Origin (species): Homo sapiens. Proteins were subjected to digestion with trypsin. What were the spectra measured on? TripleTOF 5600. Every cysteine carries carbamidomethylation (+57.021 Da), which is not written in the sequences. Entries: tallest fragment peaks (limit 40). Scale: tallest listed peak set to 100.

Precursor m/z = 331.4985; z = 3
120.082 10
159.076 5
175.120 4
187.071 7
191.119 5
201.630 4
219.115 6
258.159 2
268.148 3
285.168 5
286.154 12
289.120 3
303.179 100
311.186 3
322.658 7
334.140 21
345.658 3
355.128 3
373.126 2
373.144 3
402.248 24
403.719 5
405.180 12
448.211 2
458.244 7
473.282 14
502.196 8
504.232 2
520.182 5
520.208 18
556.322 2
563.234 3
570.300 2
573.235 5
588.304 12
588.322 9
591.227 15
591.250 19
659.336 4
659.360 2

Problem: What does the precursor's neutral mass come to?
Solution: Taking the proton mass 1.00728 off the m/z and then multiplying by 3 gives 991.474 Da.

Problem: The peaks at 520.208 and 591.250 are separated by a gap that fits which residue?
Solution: The gap equals 71.042 and corresponds to alanine (A), which has a residue mass of 71.037.

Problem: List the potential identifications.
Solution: DAFADAVQR [0.99]

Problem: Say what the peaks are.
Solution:
120.08: Imm-F
159.08: a2
175.12: y1
187.07: b2
191.12: internal AF-CO
201.63: y3^2+
219.12: internal AF
285.17: y2-H2O
286.15: y2-NH3
303.18: y2
334.14: b3
402.25: y3
403.72: y7^2+
405.18: b4
473.28: y4
502.20: b5-H2O
520.21: b5
570.30: y5-H2O
573.24: b6-H2O
588.30: y5
591.25: b6
659.34: y6